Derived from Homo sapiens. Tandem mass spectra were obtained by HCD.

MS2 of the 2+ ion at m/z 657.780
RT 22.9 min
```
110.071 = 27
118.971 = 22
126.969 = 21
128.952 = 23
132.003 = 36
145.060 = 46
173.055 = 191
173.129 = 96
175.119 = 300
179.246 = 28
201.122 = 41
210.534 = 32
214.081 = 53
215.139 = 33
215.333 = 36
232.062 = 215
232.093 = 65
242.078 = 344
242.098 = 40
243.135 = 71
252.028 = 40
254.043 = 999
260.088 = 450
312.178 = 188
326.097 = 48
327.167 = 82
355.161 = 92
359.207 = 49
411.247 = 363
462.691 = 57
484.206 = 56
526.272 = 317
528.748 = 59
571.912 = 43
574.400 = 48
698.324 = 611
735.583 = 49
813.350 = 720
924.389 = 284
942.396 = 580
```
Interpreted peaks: 813.350 = y7 | 698.324 = y6 | 942.396 = y8 | 260.088 = b3 | 411.247 = y3 | 242.078 = b3-H2O | 526.272 = y4 | 175.119 = y1 | 924.389 = y8-H2O | 173.055 = b2 | 312.178 = y2 | 173.129 = int. SL-CO | 355.161 = b4-H2O | 243.135 = int. LE | 232.093 = a3 | 462.691 = y8-H2O++ | 484.206 = b5-H2O | 145.060 = a2 | 201.122 = int. SL | 215.139 = int. LE-CO | 110.071 = immonium H
Rank 1: DGSLEDGDDVHR
Confidence in the match: 99%
Chemical formula: C51H79N17O24
Calculated monoisotopic mass: 1313.5484 Da
Source protein: Serine incorporator 1 (SERINC1, Q9NRX5)
Residues: 362-373
Order taken from the database: D1-G2, G7-D8